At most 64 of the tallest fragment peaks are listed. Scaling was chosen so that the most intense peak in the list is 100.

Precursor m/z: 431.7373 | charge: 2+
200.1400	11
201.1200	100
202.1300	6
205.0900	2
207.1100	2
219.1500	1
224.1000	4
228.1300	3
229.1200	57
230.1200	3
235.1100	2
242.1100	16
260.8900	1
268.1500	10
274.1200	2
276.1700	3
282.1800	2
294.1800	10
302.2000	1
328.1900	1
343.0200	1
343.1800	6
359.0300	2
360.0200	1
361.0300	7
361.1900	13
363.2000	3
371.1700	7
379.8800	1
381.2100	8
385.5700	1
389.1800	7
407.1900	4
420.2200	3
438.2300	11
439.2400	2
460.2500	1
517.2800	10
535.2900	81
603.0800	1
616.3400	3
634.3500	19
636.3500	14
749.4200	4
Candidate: DLVPGSFK (98%)
Bonds covered: 5 of 7; Neutral mass: 861.460 Da; Specificity: one end was not made by the enzyme
Peaks accounted for: 201.1200: a2; 229.1200: b2; 235.1100: internal SF; 268.1500: y5++; 276.1700: y2-H2O; 294.1800: y2; 328.1900: b3; 363.2000: y3-H2O; 381.2100: y3; 389.1800: internal PGSF; 420.2200: y4-H2O; 438.2300: y4; 517.2800: y5-H2O; 535.2900: y5; 616.3400: y6-H2O; 634.3500: y6

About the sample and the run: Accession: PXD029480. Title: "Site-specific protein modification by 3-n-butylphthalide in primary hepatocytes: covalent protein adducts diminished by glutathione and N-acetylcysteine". Derived from Rattus norvegicus. The study compares the hepatotoxicity of 3-n-butylphthalide and its major metabolites in primary human and rat hepatocytes, and maps covalent protein adducts formed by the reactive metabolite 3-OH-NBP. It also tests whether glutathione or N-acetylcysteine reduces these adducts. The single deposited run appears to be a control sample from rat hepatocytes. The protease used was trypsin. The spectra were recorded on Q Exactive HF-X.